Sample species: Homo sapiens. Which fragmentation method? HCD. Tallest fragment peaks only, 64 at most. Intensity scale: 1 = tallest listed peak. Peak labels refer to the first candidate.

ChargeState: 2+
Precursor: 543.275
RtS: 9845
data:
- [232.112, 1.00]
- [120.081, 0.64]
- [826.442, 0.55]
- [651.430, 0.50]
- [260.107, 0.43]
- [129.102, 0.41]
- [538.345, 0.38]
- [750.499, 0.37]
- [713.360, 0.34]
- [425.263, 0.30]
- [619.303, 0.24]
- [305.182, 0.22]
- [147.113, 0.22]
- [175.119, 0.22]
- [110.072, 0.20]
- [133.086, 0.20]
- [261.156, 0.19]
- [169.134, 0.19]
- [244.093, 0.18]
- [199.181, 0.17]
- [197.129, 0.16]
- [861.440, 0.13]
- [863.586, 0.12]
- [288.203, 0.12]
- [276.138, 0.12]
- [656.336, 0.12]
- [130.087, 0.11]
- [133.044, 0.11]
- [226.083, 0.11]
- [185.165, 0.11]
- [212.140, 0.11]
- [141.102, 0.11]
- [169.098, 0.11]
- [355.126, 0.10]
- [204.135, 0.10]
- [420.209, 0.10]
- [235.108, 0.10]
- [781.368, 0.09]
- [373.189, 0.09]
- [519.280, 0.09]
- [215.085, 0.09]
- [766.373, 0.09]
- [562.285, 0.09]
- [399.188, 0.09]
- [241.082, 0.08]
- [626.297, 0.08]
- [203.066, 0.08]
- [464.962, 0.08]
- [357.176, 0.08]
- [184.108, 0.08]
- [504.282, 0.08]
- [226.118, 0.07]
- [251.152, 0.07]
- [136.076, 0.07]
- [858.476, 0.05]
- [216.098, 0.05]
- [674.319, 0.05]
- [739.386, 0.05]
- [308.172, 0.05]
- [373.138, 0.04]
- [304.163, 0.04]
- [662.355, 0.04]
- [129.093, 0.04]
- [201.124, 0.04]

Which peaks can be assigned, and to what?
147.11,y(1)
204.14,y(2)
305.18,y(3)
420.21,y(4)
519.28,y(5)
656.34,y(6)
713.36,y(7)
826.44,y(8)
260.11,b(2)
373.19,b(3)
781.37,b(7)
129.10,y(1)-H2O
130.09,y(1)-NH3
133.04,a(1)
232.11,a(2)
308.17,int. LGH
110.07,imm H

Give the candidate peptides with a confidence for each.
C(cam)VLGHVDTGK (prob. 0.99)

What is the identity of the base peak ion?
Ion: a(2). m/z: 232.112. Corresponds to the first 2 residues (CV), charge 1+, minus CO.

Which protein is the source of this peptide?
Eukaryotic translation initiation factor 5B (EIF5B, O60841), residues 635 to 644.

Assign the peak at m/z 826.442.
The peak at m/z 826.442 comes from y(8), that is, the last 8 residues (LGHVDTGK), charge 1+.